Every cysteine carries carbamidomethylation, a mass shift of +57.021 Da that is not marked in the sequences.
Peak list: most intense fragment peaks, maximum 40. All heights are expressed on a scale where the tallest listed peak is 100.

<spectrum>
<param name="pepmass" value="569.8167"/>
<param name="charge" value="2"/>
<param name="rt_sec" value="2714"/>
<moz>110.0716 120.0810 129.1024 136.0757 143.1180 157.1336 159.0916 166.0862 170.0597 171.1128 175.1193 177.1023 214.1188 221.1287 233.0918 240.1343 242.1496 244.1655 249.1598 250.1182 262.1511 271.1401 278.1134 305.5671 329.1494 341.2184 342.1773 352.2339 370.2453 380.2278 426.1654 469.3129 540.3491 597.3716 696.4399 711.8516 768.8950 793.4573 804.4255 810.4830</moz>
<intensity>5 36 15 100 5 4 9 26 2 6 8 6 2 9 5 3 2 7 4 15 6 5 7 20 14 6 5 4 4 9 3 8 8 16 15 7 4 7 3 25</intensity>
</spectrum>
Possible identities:
1. KQLVAGVNYF (99%)
Modifications: none
Theoretical neutral mass: 1137.6182 Da
Matched intensity: 72%
Source protein: Cystatin-C (Cst3, P21460)
Protein positions: 74-83
Organism: Mus musculus
Observed mass: 1137.619 Da
Peptide ends: one end was not made by the enzyme
Matched peaks: {"y1": 166.0862, "y2": 329.1494, "b3": 370.2453, "b4": 469.3129, "b5": 540.3491, "b6": 597.3716, "b7": 696.4399, "b8": 810.4830, "y3-NH3": 426.1654, "b2-NH3": 240.1343, "b3-H2O": 352.2339, "b8-NH3": 793.4573, "int. VA-CO": 143.1180, "int. VA": 171.1128, "int. VN": 214.1188, "int. QL": 242.1496, "int. NY-CO": 250.1182, "int. GVN": 271.1401, "int. NY": 278.1134, "int. QLV": 341.2184, "int. AGVN": 342.1773, "F immonium": 120.0810, "Y immonium": 136.0757}

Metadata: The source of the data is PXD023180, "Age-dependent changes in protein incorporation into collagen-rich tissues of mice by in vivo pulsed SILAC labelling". Sample organism: Mus musculus. Experimental condition: treatment: pulsed SILAC heavy lysine diet. Enzyme used for proteolysis: trypsin. Fragment ions were generated by HCD.